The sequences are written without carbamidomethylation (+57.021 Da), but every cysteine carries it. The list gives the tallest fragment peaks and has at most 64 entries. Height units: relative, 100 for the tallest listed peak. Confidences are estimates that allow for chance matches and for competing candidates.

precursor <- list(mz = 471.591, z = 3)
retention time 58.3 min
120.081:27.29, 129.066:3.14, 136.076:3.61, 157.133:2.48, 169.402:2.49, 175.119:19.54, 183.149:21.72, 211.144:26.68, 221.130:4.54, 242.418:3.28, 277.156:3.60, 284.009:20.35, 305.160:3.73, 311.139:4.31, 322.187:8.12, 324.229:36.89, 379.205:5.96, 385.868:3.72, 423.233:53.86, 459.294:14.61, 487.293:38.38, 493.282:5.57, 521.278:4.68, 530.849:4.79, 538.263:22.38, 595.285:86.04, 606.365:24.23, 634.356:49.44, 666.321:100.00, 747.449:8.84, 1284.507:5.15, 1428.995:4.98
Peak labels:
y1	175.119
y2	322.187
y3	423.233
y4	538.263
y5	595.285
y6	666.321
b2	211.144
b3	324.229
b4	487.293
b5	634.356
b6	747.449
y2-NH3	305.160
a2	183.149
a4	459.294
a5	606.365
int(AG)	129.066
int(LY)	277.156
int(YF)	311.139
imm F	120.081
imm Y	136.076
Putative peptide: PILYFLAGDTFR
Match probability: 0.99
Calculated monoisotopic mass: 1411.7500 Da | Cleavages seen: 10 of 11 | Source protein: P2Y purinoceptor 1 (P2RY1, P47900) | Location: 321-332 | Organism: Homo sapiens | Neutral mass: 1411.751 Da

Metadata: Derived from Homo sapiens. Ions fragmented via HCD.